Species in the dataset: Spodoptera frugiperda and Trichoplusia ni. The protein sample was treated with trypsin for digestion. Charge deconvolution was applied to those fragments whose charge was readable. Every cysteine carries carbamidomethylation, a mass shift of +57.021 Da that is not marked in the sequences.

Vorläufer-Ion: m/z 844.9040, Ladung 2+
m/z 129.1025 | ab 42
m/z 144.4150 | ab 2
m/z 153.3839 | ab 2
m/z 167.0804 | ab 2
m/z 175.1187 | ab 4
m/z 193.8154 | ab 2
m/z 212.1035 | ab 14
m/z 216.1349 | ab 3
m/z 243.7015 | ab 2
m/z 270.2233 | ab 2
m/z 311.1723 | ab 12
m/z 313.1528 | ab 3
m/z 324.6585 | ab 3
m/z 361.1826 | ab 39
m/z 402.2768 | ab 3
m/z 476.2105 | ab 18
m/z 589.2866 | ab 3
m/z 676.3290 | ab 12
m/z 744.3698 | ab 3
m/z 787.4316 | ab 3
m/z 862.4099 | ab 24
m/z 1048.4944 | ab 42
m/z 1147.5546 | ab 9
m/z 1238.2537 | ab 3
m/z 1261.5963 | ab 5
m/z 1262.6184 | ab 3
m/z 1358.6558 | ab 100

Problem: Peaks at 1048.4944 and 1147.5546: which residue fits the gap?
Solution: The spacing comes out at 99.0602. That corresponds to valine (V), residue mass 99.0684.

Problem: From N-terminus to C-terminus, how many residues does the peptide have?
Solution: 14 amino acid residues.

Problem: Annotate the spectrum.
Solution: 175.1187 [y1 +R], 361.1826 [y3 +GE], 476.2105 [y4 +N(deam)], 589.2866 [y5 +L], 676.3290 [y6 +S], 862.4099 [y7 +W], 1048.4944 [y8 +W], 1147.5546 [y9 +V], 1261.5963 [y10 +N], 1358.6558 [y11 +P], 313.1528 [b3-H2O], 212.1035 [internal PN], 216.1349 [internal SK], 311.1723 [internal PNV]

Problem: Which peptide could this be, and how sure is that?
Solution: DSKPNVWWSLN(deam)GER, 99%

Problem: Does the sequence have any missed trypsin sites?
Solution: None were missed.

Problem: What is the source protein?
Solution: Eukaryotic translation initiation factor 3 subunit I (LOC113494477, A0A7E5VK21, Trichoplusia ni), residues 31 to 44.

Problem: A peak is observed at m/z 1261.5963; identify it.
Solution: The identity of the m/z 1261.5963 peak is y10: the last 10 residues (NVWWSLNGER), charge 1+.